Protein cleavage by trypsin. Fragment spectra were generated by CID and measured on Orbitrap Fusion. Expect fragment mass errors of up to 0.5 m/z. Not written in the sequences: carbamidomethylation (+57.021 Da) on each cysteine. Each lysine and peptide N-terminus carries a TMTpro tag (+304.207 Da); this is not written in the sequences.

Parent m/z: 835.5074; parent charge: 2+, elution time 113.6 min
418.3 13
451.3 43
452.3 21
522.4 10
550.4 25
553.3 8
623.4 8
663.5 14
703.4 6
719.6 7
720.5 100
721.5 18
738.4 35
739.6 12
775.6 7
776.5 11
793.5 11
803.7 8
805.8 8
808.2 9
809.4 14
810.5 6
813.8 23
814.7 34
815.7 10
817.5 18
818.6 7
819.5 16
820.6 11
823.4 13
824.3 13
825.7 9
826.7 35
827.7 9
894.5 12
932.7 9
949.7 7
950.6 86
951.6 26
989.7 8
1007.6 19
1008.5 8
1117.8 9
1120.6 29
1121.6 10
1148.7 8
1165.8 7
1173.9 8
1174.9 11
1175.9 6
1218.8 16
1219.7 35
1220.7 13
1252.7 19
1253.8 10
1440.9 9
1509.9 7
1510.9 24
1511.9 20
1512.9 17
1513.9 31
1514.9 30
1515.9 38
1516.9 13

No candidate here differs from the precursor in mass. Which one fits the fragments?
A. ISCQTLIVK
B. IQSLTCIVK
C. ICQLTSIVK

Candidate A, ISCQTLIVK.

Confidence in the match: high, 99%
Assignments: 451.3 y1 | 550.4 y2 | 663.5 y3 | 776.5 y4 | 1165.8 y7 | 1252.7 y8 | 418.3 b1 | 793.5 b4 | 894.5 b5 | 1007.6 b6 | 1120.6 b7 | 1219.7 b8 | 1148.7 y7-NH3 | 775.6 b4-H2O | 989.7 b6-H2O | 826.7 prec-H2O²⁺ | 1008.5 b6+i | 1121.6 b7+i | 1220.7 b8+i | 1253.8 y8+i